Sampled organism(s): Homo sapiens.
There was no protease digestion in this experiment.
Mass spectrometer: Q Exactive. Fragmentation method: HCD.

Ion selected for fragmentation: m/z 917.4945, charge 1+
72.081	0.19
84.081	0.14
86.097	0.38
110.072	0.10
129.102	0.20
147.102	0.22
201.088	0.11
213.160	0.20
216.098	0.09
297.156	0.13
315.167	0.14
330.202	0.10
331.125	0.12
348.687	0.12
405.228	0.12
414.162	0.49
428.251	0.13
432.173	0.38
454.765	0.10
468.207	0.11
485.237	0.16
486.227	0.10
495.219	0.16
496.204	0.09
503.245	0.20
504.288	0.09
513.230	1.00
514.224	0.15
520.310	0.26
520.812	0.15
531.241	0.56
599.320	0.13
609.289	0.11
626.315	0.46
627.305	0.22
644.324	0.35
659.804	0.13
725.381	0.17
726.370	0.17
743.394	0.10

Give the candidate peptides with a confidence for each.
  SENTVIVGV | 99%

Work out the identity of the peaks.
72.08	Imm-V
86.10	Imm-L/I
213.16	int. VI
216.10	int. NT
297.16	int. NTV-H2O
315.17	int. NTV
331.13	b3
414.16	b4-H2O
428.25	int. NTVI
432.17	b4
503.25	a5
513.23	b5-H2O
531.24	b5
626.32	b6-H2O
627.31	b6-NH3
644.32	b6
725.38	b7-H2O
726.37	b7-NH3
743.39	b7